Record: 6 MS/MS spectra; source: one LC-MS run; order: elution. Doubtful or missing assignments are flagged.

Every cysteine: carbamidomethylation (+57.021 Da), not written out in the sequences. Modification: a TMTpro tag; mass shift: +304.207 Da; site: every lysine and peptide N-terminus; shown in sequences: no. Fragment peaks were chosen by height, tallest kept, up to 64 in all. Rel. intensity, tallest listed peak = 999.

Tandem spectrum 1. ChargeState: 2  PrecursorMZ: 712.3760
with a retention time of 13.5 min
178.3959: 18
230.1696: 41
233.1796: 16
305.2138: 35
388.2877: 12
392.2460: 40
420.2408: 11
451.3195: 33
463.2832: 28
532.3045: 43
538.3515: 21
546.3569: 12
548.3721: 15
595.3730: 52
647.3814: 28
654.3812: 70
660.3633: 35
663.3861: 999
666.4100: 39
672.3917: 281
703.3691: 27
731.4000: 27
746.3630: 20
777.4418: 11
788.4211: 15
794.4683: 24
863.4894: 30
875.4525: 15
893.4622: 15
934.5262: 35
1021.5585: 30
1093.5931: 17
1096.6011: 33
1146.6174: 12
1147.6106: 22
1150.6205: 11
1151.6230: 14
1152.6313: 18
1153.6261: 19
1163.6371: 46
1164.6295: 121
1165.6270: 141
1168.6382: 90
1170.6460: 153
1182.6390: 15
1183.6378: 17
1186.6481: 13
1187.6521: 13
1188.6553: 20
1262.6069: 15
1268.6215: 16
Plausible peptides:
1) SAS(+79.97)QAGSK (near certain)
Molecular formula: C44[13C]14H101N12[15N]4O22P | Monoisotopic mass: 1422.7365 Da | Source protein: Centromere protein V (CENPV, Q7Z7K6) | Position in protein: 45-52
Assignments:
| m/z | ion |
|---|---|
| 305.2138 | whole tag |
| 392.2460 | b1 |
| 451.3195 | y1 |
| 463.2832 | b2 |
| 532.3045 | b3-H3PO4 |
| 538.3515 | y2 |
| 595.3730 | y3 |
| 660.3633 | b4-H3PO4 |
| 663.3861 | prec-H3PO4 2+ |
| 666.4100 | y4 |
| 703.3691 | prec-H2O 2+ |
| 731.4000 | b5-H3PO4 |
| 777.4418 | y5-NH3 |
| 788.4211 | b6-H3PO4 |
| 794.4683 | y5 |
| 863.4894 | y6-H3PO4 |
| 875.4525 | b7-H3PO4 |
| 934.5262 | y7-H3PO4 |

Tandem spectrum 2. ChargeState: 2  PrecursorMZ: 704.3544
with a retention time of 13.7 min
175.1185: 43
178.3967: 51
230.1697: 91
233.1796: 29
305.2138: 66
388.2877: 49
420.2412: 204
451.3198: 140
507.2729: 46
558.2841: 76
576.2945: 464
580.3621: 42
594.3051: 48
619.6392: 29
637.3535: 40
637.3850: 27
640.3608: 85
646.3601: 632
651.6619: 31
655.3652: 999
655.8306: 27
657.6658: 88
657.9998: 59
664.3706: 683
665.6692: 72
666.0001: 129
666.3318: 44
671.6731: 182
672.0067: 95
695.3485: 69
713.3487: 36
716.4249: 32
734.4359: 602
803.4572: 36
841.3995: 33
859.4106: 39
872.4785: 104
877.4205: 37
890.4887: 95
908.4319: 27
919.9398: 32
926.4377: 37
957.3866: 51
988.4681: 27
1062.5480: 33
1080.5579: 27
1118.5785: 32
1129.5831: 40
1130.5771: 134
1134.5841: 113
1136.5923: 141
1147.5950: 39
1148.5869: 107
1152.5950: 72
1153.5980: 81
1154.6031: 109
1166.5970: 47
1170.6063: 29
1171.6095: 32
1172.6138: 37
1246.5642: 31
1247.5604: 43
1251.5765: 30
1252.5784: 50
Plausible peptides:
1) DSS(+79.97)PGEK (near certain)
Molecular formula: C44[13C]14H97N10[15N]4O23P | Monoisotopic mass: 1406.6940 Da | Source protein: Protein SCAF11 (SCAF11, Q99590) | Position in protein: 900-906
Assignments:
| m/z | ion |
|---|---|
| 305.2138 | whole tag |
| 420.2412 | b1 |
| 451.3198 | y1 |
| 507.2729 | b2 |
| 576.2945 | b3-H3PO4 |
| 580.3621 | y2 |
| 637.3850 | y3 |
| 655.3652 | prec-H3PO4 2+ |
| 695.3485 | prec-H2O 2+ |
| 716.4249 | y4-H2O |
| 734.4359 | y4 |
| 803.4572 | y5-H3PO4 |
| 859.4106 | b6-H3PO4 |
| 890.4887 | y6-H3PO4 |
| 957.3866 | b6 |
| 988.4681 | y6 |

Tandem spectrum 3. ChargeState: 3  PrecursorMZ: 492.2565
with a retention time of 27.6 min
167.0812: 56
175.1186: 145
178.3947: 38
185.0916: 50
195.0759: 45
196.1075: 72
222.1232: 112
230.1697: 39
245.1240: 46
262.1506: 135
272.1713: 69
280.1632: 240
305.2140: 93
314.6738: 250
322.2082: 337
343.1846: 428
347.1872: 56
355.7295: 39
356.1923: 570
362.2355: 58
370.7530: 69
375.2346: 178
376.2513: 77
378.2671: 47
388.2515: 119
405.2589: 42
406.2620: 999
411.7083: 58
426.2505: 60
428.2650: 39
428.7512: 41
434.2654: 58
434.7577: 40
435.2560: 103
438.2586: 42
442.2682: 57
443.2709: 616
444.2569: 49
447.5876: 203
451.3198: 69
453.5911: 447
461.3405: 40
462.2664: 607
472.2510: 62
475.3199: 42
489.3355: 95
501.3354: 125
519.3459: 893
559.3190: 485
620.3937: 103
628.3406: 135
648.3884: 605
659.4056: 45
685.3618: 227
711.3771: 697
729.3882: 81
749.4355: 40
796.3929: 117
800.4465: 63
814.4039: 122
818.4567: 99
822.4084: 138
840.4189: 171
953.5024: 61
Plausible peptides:
1) TIETS(+79.97)PSLSR (very likely)
Molecular formula: C53[13C]7H105N14[15N]2O24P | Monoisotopic mass: 1473.7401 Da | Source protein: Fanconi anemia group I protein (FANCI, Q9NVI1) | Position in protein: 403-412
Assignments:
| m/z | ion |
|---|---|
| 167.0812 | internal PS-H2O |
| 175.1186 | y1 |
| 185.0916 | internal PS |
| 245.1240 | y2-NH3 |
| 262.1506 | y2 |
| 280.1632 | y5 2+ |
| 305.2140 | whole tag |
| 314.6738 | y6-H3PO4 2+ |
| 375.2346 | y3 |
| 378.2671 | a1 |
| 406.2620 | b1 |
| 444.2569 | y4-H2O |
| 462.2664 | y4 |
| 501.3354 | b2-H2O |
| 519.3459 | b2 |
| 559.3190 | y5 |
| 620.3937 | a3 |
| 628.3406 | y6-H3PO4 |
| 648.3884 | b3 |
| 729.3882 | y7-H3PO4 |
| 749.4355 | b4 |
| 818.4567 | b5-H3PO4 |

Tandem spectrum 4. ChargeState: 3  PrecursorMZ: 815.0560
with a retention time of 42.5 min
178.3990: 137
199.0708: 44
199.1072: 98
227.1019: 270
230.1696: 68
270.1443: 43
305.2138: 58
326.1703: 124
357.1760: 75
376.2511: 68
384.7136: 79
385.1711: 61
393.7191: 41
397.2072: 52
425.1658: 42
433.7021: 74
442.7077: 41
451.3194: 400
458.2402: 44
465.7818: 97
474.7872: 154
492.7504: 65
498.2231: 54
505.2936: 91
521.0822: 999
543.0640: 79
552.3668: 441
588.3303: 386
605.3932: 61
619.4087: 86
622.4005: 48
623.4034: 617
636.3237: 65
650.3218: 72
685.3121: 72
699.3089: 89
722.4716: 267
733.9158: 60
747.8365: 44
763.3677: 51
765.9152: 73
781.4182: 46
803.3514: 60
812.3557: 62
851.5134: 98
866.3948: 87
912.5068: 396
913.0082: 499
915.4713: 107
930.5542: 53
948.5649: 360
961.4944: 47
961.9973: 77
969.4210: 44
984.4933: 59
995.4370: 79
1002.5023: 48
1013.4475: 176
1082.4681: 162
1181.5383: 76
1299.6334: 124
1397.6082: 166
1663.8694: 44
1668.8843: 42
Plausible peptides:
1) AET(+79.97)PTESVS(+79.97)EPEVATK (likely)
2) AET(+79.97)PTES(+79.97)VSEPEVATK (long shot)
Localization is not certain.
Source protein: DNA ligase 1 (LIG1, P18858) | Position in protein: 193-208
Assignments, taking the likeliest candidate:
| m/z | ion |
|---|---|
| 199.1072 | internal PT |
| 227.1019 | internal EP |
| 305.2138 | whole tag |
| 326.1703 | internal PEV |
| 376.2511 | b1 |
| 397.2072 | internal PEVA |
| 451.3194 | y1 |
| 465.7818 | y6-H2O 2+ |
| 474.7872 | y6 2+ |
| 505.2936 | b2 |
| 552.3668 | y2 |
| 588.3303 | b3-H3PO4 |
| 605.3932 | y3-H2O |
| 623.4034 | y3 |
| 722.4716 | y4 |
| 851.5134 | y5 |
| 866.3948 | b5-H2O |
| 915.4713 | b6-H3PO4 |
| 930.5542 | y6-H2O |
| 948.5649 | y6 |
| 995.4370 | b6-H2O |
| 1002.5023 | b7-H3PO4 |
| 1013.4475 | b6 |
| 1082.4681 | b7-H2O |
| 1181.5383 | b8-H2O |
| 1397.6082 | b10-H3PO4 |

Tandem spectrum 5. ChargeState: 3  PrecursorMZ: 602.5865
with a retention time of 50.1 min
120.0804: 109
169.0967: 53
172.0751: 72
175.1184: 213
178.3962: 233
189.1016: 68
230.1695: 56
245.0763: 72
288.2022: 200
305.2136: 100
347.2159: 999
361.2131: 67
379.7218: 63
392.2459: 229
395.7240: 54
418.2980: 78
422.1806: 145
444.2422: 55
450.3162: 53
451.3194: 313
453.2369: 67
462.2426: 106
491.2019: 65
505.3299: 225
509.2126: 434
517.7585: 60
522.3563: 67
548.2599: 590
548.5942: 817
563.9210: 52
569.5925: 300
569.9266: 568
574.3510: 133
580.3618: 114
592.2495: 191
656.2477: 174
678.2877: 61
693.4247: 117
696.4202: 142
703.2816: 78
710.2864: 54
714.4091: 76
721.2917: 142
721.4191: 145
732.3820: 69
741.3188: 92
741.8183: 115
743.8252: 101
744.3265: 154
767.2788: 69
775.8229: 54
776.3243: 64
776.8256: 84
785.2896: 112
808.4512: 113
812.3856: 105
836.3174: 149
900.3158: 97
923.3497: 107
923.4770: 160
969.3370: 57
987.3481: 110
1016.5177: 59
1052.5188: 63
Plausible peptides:
1) SLS(+79.97)FSDEM(+15.99)SSCR (near certain)
Molecular formula: C63[13C]7H114N17[15N]2O30PS2 | Monoisotopic mass: 1804.7334 Da | Source protein: Protein FAM53B (FAM53B, Q14153) | Position in protein: 116-127
Assignments:
| m/z | ion |
|---|---|
| 120.0804 | immonium F |
| 175.1184 | y1 |
| 305.2136 | whole tag |
| 392.2459 | b1 |
| 422.1806 | y3 |
| 491.2019 | y4-H2O |
| 505.3299 | b2 |
| 509.2126 | y4 |
| 569.9266 | prec-H3PO4 3+ |
| 574.3510 | b3-H3PO4 |
| 592.2495 | y5-CH4SO |
| 656.2477 | y5 |
| 721.2917 | y6-CH4SO |
| 721.4191 | b4-H3PO4 |
| 767.2788 | y6-H2O |
| 785.2896 | y6 |
| 808.4512 | b5-H3PO4 |
| 836.3174 | y7-CH4SO |
| 900.3158 | y7 |
| 923.3497 | y8-CH4SO |
| 923.4770 | b6-H3PO4 |
| 969.3370 | y8-H2O |
| 987.3481 | y8 |
| 1052.5188 | b7-H3PO4 |

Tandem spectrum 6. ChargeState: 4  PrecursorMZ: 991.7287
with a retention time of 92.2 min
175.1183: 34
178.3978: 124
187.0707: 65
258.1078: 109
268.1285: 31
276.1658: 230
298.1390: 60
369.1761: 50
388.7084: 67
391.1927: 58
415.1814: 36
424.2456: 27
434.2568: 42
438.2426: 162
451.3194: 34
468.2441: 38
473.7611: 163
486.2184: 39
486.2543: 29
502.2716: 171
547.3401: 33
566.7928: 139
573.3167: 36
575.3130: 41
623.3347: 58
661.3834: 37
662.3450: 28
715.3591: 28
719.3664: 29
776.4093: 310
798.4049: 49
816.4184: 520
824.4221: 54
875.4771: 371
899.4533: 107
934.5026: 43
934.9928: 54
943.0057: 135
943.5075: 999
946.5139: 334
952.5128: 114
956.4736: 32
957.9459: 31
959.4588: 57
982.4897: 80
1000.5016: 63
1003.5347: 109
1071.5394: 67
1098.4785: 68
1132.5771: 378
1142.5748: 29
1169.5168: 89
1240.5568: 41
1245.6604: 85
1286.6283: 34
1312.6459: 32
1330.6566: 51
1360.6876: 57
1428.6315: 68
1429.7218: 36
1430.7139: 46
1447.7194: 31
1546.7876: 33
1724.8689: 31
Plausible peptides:
1) EINDVAGEIDSVTSSGTAPSTTVSTAATT(+79.97)PGSAIDTR (very likely)
Molecular formula: C154[13C]7H269N42[15N]2O69P | Monoisotopic mass: 3962.8806 Da | Source protein: Centrosomal protein of 170 kDa (CEP170, Q5SW79) | Position in protein: 1315-1351
Assignments:
| m/z | ion |
|---|---|
| 175.1183 | y1 |
| 187.0707 | internal GE |
| 258.1078 | internal AGE |
| 276.1658 | y2 |
| 391.1927 | y3 |
| 415.1814 | internal GEID |
| 434.2568 | b1 |
| 486.2543 | internal PSTTV |
| 547.3401 | b2 |
| 575.3130 | y5 |
| 661.3834 | b3 |
| 662.3450 | y6 |
| 715.3591 | y15-H3PO4 2+ |
| 719.3664 | y7 |
| 776.4093 | b4 |
| 798.4049 | y8-H2O |
| 816.4184 | y8 |
| 875.4771 | b5 |
| 899.4533 | y9-H3PO4 |
| 946.5139 | b6 |
| 1000.5016 | y10-H3PO4 |
| 1003.5347 | b7 |
| 1071.5394 | y11-H3PO4 |
| 1098.4785 | y10 |
| 1132.5771 | b8 |
| 1142.5748 | y12-H3PO4 |
| 1169.5168 | y11 |
| 1240.5568 | y12 |
| 1245.6604 | b9 |
| 1330.6566 | y14-H3PO4 |
| 1360.6876 | b10 |
| 1428.6315 | y14 |
| 1429.7218 | b11-H2O |
| 1430.7139 | b11-H2O isotope |
| 1447.7194 | b11 |
| 1546.7876 | b12 |

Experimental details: The biological material was derived from Homo sapiens. Proteolysis: trypsin. Fragmentation was carried out by HCD, with Orbitrap Fusion Lumos as the instrument.